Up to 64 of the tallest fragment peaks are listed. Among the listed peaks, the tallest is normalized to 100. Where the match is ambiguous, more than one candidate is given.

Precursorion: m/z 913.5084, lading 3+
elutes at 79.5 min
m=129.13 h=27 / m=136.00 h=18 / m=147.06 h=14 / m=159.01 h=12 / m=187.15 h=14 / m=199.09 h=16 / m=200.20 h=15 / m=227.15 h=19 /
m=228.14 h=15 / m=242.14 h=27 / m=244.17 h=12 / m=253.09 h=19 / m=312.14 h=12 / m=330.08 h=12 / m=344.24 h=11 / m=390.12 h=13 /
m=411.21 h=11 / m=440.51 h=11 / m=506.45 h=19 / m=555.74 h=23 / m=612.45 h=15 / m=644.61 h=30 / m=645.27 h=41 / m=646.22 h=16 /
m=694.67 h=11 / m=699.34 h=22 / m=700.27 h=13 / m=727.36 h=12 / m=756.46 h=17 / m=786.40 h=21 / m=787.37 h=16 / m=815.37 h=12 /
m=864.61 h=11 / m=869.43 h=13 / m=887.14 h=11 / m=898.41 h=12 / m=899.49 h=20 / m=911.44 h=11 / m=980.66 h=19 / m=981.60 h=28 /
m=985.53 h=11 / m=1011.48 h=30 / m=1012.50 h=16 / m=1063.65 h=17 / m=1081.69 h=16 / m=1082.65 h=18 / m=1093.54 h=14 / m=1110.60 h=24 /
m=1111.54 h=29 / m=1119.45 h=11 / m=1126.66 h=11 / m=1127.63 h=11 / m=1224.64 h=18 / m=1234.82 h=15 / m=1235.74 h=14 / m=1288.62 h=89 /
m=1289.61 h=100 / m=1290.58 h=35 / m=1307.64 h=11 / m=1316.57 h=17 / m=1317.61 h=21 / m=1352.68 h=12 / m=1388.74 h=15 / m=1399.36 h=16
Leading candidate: no peptide assigned
Measured neutral mass: 2737.503 Da

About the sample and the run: The protein sample was treated with trypsin for digestion. Precursors were fragmented using HCD; instrument: Orbitrap Fusion. Fragments were measured at unit resolution, so match them within 0.5 m/z.